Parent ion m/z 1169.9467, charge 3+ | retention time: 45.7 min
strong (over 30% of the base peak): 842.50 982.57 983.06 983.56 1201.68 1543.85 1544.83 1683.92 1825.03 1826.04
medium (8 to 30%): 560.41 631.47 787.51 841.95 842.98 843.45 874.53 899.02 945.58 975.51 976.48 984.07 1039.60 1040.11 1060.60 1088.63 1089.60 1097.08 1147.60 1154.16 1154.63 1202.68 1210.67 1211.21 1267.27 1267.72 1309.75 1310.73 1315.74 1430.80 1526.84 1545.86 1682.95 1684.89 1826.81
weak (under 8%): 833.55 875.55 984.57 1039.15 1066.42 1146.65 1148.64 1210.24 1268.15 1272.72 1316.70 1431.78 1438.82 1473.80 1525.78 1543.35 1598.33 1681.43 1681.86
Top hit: LYQQAEEILLNDLPAIPLYYSN[Deamidated]ASGVASLNVK
Confidence: confident
Alternative assignments: none in contention
Molecular formula: C160H251N37O51
Theoretical neutral mass: 3506.8185 Da
Precursor neutral mass: 3506.818 Da
Order not shown by the fragments: L1-I8, P14-A15, P17-L18, G25-V26, S28-V31
Fragment assignments: 560.41 (y5), 631.47 (y6), 787.51 (y8), 833.55 (y16-H2O^2), 842.50 (y16^2), 874.53 (y9), 875.55 (y9 13C), 899.02 (y17^2), 945.58 (y10), 975.51 (b8), 976.48 (b8 13C), 983.06 (y19^2), 1039.60 (y20^2), 1060.60 (y11), 1088.63 (b9), 1089.60 (b9 13C), 1097.08 (y21^2), 1147.60 (y12), 1148.64 (y12 13C), 1154.16 (y22^2), 1201.68 (b10), 1202.68 (b10 13C), 1210.67 (y23^2), 1267.27 (y24^2), 1310.73 (y13), 1315.74 (b11), 1316.70 (b11 13C), 1430.80 (b12), 1431.78 (b12 13C), 1473.80 (y14), 1525.78 (b13-H2O), 1526.84 (b13-NH3), 1543.35 (y29-H2O^2), 1543.85 (b13), 1544.83 (b13 13C), 1681.43 (b31^2), 1683.92 (y16), 1684.89 (y16 13C), 1825.03 (b16), 1826.04 (b16 13C)

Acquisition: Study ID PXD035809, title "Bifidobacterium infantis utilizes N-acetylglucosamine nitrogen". Species listed for the study: Bifidobacterium longum subsp. infantis and Bifidobacterium longum subsp. infantis ATCC 15697 = JCM 1222 = DSM 20088. Mid-exponential cell pellets, PBS-washed, lysed in SDS and sonicated; S-Trap reduction, alkylation and trypsin digestion; ZipTip C18 cleanup; Easy-nLC 1000 nanoLC on Orbitrap Fusion, label-free, PEAKS search with 15N as a variable modification. Recorded for this sample: strain: ATCC 15697 (UMA 272); material: cells; medium: modified MRS with L-cysteine 0.03% only; time: mid-exponential phase. The proteins were cleaved with trypsin. The instrument used was Orbitrap Fusion. MS2 resolution: low (0.5 m/z tolerance).